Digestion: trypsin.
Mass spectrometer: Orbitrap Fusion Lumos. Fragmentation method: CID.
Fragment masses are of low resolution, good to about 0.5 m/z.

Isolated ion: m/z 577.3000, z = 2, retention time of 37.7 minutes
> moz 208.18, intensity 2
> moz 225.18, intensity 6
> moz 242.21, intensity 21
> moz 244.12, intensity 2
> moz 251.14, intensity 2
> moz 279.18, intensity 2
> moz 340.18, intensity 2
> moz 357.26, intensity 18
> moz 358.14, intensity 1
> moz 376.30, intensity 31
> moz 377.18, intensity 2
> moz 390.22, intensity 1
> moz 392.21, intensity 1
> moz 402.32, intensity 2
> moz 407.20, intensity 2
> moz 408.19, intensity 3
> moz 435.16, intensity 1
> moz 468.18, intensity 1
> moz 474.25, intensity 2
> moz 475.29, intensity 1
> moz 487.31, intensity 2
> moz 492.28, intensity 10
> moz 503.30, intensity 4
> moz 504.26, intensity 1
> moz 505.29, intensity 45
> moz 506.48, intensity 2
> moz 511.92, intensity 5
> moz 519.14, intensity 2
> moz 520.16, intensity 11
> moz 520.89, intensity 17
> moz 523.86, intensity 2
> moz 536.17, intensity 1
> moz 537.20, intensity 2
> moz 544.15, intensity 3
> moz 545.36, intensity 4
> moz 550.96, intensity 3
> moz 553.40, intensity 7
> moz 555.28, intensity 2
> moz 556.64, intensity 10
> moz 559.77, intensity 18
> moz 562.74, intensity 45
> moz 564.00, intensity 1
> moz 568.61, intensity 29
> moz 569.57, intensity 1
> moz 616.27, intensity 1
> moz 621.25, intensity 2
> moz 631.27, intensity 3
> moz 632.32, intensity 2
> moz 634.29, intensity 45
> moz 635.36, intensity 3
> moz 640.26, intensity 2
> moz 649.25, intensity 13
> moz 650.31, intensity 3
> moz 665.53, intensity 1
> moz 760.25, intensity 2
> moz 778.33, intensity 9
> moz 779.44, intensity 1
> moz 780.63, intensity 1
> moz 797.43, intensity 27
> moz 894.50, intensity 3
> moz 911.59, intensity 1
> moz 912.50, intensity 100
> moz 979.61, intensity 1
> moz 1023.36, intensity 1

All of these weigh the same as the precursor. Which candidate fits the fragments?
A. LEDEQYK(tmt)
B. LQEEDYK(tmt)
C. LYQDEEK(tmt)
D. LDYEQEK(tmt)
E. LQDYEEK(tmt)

It's E: LQDYEEK(tmt).

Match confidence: 99%
Explained peaks: 225.18 b2-NH3+, 242.21 b2+, 340.18 b3-NH3+, 357.26 b3+, 358.14 b3+ isotope, 376.30 y1+, 377.18 y1+ isotope, 492.28 a4+, 503.30 b4-NH3+, 504.26 b4-NH3+ isotope, 505.29 y2+, 506.48 y2+ isotope, 511.92 y6-H2O++, 520.16 b4+, 520.89 y6++, 568.61 precursor-H2O++, 621.25 a5+, 631.27 b5-H2O+, 634.29 y3+, 635.36 y3+ isotope, 649.25 b5+, 650.31 b5+ isotope, 778.33 b6+, 797.43 y4+, 894.50 y5-H2O+, 912.50 y5+